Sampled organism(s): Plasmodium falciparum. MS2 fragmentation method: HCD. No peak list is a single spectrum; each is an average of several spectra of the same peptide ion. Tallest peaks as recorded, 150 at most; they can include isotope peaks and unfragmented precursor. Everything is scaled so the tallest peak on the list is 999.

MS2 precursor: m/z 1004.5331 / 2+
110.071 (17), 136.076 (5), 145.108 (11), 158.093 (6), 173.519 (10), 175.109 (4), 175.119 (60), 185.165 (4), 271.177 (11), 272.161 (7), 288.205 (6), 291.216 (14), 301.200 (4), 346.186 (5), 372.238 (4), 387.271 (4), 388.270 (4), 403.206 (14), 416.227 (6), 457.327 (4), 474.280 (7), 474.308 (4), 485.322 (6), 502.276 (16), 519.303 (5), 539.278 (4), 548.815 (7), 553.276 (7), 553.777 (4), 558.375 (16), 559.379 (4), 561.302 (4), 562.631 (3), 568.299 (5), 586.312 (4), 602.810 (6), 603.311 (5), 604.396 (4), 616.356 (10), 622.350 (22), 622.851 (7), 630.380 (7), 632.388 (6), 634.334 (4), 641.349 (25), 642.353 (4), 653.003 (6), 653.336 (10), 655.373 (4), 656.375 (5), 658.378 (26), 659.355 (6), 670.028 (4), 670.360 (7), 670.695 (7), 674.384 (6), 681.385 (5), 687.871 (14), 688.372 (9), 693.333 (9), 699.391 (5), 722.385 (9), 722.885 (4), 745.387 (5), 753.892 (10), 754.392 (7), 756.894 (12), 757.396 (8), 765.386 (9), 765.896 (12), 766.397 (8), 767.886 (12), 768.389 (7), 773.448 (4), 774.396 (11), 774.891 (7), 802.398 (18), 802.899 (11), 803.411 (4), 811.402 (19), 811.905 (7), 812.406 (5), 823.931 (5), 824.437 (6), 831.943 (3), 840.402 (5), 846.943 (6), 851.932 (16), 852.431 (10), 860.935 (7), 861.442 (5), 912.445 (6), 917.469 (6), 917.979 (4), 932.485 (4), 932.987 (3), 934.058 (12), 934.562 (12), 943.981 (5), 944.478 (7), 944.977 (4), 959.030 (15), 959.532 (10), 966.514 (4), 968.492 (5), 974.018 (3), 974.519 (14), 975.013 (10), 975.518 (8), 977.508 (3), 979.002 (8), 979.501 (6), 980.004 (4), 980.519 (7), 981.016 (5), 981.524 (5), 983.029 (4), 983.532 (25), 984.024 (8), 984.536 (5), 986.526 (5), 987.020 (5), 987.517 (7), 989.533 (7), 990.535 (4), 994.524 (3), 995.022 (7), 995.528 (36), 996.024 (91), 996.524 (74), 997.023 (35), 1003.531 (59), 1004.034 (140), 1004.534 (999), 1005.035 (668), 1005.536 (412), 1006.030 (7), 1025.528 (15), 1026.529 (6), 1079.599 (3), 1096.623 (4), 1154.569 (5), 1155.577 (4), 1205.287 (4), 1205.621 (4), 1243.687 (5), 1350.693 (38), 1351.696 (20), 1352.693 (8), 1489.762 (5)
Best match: [iTRAQ4plex]-GGSGVRPVELFMC[Carbamidomethyl]SVIR (prob. 99%)
Bond coverage: 13 of 16 | Order not fixed by the main ion series: G1-S3, P7-V8
What each peak is: tag ion (145.108), y1-NH3 (158.093), y1 (175.119), y2-NH3 (271.177), y2 (288.205), b3 (346.186), y3 (387.271), b4 (403.206), a5 (474.280), y4 (474.308), b5 (502.276), b10^2 (548.815), b11^2 (622.350), b11^2 13C (622.851), a6 (630.380), y5 (634.334), b6-NH3 (641.349), b6-NH3 13C (642.353), b6 (658.378), b12^2 (687.871), b12^2 13C (688.372), y12-NH3^2 (745.387), b13^2 (767.886), b13^2 13C (768.389), b14-H2O^2 (802.398), b14-H2O^2 13C (802.899), b14-H2O^2 13C2 (803.411), b14^2 (811.402), b14^2 13C (811.905), b14^2 13C2 (812.406), y14^2 (831.943), b15-H2O^2 (851.932), b15-H2O^2 13C (852.431), b15^2 (860.935), b15^2 13C (861.442), y7 (912.445), b16^2 (917.469), b16^2 13C (917.979), b9-NH3 (966.514), b9 (983.532), b9 13C (984.536), p-H2O^2 (995.528), p-NH3^2 (996.024), p-NH3^2 13C (996.524), p-NH3^2 13C2 (997.023), p^2 (1004.534), p^2 13C (1005.035), p^2 13C2 (1005.536), p^2 13C3 (1006.030), y8 (1025.528), y8 13C (1026.529), b10-NH3 (1079.599), b10 (1096.623), y9 (1154.569), y9 13C (1155.577), b11 (1243.687), y11 (1350.693), y11 13C (1351.696), y11 13C2 (1352.693), y12-NH3 (1489.762)